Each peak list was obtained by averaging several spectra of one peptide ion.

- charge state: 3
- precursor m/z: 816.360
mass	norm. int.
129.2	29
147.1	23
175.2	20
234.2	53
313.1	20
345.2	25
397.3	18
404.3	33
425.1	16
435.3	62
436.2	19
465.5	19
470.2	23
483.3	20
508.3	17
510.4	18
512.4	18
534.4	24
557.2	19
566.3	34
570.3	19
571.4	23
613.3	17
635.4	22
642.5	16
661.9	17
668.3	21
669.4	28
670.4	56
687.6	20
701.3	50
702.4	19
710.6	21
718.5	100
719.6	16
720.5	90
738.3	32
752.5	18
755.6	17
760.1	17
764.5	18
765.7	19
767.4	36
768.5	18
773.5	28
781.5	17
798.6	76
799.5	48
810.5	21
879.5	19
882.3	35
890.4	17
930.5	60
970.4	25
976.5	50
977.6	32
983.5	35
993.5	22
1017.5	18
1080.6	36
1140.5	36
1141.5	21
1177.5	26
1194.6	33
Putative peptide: GSSDGGHANVGGSGINSNDETVSNSK
How sure: firm, 99%
Also possible: none found
Modifications: none | Formula: C94H151N33O44 | Intensity explained: 35%
Interpreted peaks: y1-18 = 129.2, y1 = 147.1, y2 = 234.2, b5 = 404.3, y4 = 435.3, y4+i = 436.2, b11(2+) = 470.2, y5 = 534.4, y6 = 635.4, b8 = 669.4, y22(3+) = 701.3, y7 = 764.5, precursor-18(3+) = 810.5, y8 = 879.5, b10 = 882.3, y18(2+) = 890.4, y9 = 993.5, y10 = 1080.6, b14 = 1140.5, b14+i = 1141.5, y11-17 = 1177.5, y11 = 1194.6

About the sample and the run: Sample origin: Zea mays. Fragmentation was carried out by HCD. Fragments were measured at unit resolution, so match them within 0.5 m/z.